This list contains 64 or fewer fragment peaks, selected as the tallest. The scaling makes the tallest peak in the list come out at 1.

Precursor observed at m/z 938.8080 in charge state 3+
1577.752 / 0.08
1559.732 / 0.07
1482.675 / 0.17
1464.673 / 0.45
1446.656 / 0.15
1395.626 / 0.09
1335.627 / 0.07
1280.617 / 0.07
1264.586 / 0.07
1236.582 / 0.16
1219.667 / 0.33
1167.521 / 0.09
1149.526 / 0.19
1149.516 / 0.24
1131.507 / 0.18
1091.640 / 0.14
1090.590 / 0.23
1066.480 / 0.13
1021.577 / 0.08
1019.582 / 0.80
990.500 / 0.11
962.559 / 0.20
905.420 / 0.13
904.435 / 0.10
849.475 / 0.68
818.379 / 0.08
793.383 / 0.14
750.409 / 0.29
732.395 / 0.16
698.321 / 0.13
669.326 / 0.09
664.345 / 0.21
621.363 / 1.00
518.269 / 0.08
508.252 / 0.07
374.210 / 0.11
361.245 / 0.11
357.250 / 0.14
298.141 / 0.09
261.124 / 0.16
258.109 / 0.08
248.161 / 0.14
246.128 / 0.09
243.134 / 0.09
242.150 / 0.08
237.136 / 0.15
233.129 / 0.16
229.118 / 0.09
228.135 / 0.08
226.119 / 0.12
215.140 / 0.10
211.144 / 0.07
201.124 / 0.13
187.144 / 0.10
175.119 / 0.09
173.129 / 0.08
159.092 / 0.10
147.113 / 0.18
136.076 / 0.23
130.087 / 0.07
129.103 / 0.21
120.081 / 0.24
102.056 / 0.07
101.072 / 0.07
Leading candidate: VHN(deam)GVGVEDGTTIDSLEAGIVEPYLTK
How sure: 95%
Mods: deamidation on N3
Formula: C123H196N30O45
Cleavages seen: 18 of 26
Fragment ions:
1577.752 / 0.08 b16-H2O
1559.732 / 0.07 none
1482.675 / 0.17 b15
1464.673 / 0.45 b15-H2O
1446.656 / 0.15 none
1395.626 / 0.09 none
1335.627 / 0.07 none
1280.617 / 0.07 b13
1264.586 / 0.07 none
1236.582 / 0.16 none
1219.667 / 0.33 y11
1167.521 / 0.09 b12
1149.526 / 0.19 none
1149.516 / 0.24 b12-H2O
1131.507 / 0.18 none
1091.640 / 0.14 none
1090.590 / 0.23 none
1066.480 / 0.13 b11
1021.577 / 0.08 none
1019.582 / 0.80 y9
990.500 / 0.11 none
962.559 / 0.20 y8
905.420 / 0.13 none
904.435 / 0.10 none
849.475 / 0.68 y7
818.379 / 0.08 none
793.383 / 0.14 b8
750.409 / 0.29 y6
732.395 / 0.16 y6-H2O
698.321 / 0.13 b14^2
669.326 / 0.09 none
664.345 / 0.21 b7
621.363 / 1.00 y5
518.269 / 0.08 none
508.252 / 0.07 b5
374.210 / 0.11 internal PYL
361.245 / 0.11 y3
357.250 / 0.14 none
298.141 / 0.09 none
261.124 / 0.16 internal PY
258.109 / 0.08 internal EAG
248.161 / 0.14 y2
246.128 / 0.09 none
243.134 / 0.09 internal LE
242.150 / 0.08 internal AGI
237.136 / 0.15 b2
233.129 / 0.16 internal PY-CO
229.118 / 0.09 internal VE
228.135 / 0.08 none
226.119 / 0.12 none
215.140 / 0.10 internal TI
211.144 / 0.07 none
201.124 / 0.13 internal SL
187.144 / 0.10 internal TI-CO
175.119 / 0.09 none
173.129 / 0.08 internal SL-CO
159.092 / 0.10 none
147.113 / 0.18 y1
136.076 / 0.23 imm(Y)
130.087 / 0.07 y1-NH3
129.103 / 0.21 y1-H2O
120.081 / 0.24 none
102.056 / 0.07 imm(E)
101.072 / 0.07 none

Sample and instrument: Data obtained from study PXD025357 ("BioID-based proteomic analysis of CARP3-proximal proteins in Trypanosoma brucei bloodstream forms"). The biological source of the sample is Trypanosoma brucei. The sample: material: cells; time: bloodstream form. The protease used was trypsin. Acquired on Q Exactive. Where isotope peaks gave a fragment's charge, it was converted to its singly charged m/z.